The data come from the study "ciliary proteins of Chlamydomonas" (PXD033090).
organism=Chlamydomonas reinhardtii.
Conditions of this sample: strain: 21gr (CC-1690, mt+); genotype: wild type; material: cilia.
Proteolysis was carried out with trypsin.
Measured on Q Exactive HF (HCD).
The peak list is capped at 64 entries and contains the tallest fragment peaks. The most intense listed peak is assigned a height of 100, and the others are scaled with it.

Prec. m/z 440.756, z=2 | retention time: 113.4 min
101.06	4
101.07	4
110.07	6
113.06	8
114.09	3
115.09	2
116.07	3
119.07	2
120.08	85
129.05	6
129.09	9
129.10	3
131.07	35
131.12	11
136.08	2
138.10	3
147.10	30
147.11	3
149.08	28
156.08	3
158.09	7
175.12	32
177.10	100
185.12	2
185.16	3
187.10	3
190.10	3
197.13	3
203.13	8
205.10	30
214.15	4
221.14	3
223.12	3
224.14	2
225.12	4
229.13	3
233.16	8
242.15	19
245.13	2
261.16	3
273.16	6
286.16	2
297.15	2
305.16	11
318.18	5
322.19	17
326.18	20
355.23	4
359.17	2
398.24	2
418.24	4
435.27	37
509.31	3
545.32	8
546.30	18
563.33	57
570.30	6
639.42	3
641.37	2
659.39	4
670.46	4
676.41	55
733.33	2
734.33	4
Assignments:
- 175.12: y1
- 322.19: y2
- 435.27: y3
- 563.33: y4
- 676.41: y5
- 205.10: b2
- 318.18: b3
- 158.09: y1-NH3
- 305.16: y2-NH3
- 418.24: y3-NH3
- 545.32: y4-H2O
- 546.30: y4-NH3
- 659.39: y5-NH3
- 177.10: a2
- 214.15: int(LQ-CO)
- 233.16: int(FL-CO)
- 242.15: int(LQ)
- 261.16: int(FL)
- 355.23: int(LQL)
- 101.07: imm(Q)
- 120.08: imm(F)
Ranked matches:
1. GFLQLFR	0.99
Molecular formula: C43H65N11O9
Share of listed intensity explained: 67%
Cleavages seen: 5 of 6
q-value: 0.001
Protein match: Uncharacterized protein (CHLRE_06g308000v5, A0A2K3DRH4)
Residues: 313-319
Organism: Chlamydomonas reinhardtii